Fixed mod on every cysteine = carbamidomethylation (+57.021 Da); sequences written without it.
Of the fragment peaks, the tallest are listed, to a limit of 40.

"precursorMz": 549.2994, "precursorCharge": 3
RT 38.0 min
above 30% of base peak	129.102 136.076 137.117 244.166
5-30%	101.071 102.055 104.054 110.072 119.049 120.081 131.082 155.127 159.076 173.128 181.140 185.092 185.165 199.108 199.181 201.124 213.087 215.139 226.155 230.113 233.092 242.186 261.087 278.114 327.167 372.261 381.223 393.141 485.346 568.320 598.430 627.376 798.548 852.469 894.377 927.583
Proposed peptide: YNDPTQESIILKPK
Estimated confidence: 99%
Monoisotopic mass: 1644.8723 Da
Error: +2.5 ppm
Source protein: Cadherin-1 (CDH1, P12830)
Protein positions: 642-655
Organism: Homo sapiens
Neutral mass: 1644.876 Da
Order not shown by the fragments: Y1-N2, P4-Q6, S8-I9, P13-K14
Annotation: 244.166 = y2 | 372.261 = y3 | 485.346 = y4 | 598.430 = y5 | 798.548 = y7 | 927.583 = y8 | 627.376 = y11^2 | 278.114 = b2 | 393.141 = b3 | 129.102 = y1-H2O | 226.155 = y2-H2O | 261.087 = b2-NH3 | 173.128 = int. SI-CO | 185.092 = int. DP-CO | 199.108 = int. PT | 201.124 = int. SI | 213.087 = int. DP | 230.113 = int. TQ | 242.186 = int. LK | 327.167 = int. PTQ | 101.071 = imm(Q) | 102.055 = imm(E) | 136.076 = imm(Y)

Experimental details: The biological source of the sample is Homo sapiens. Sample details: strain: MCF-7; material: cell lysate; method: SILAC, Q Exactive; silac pair: MCF-7 vs MCF-7 control. Fragment ions were generated by HCD.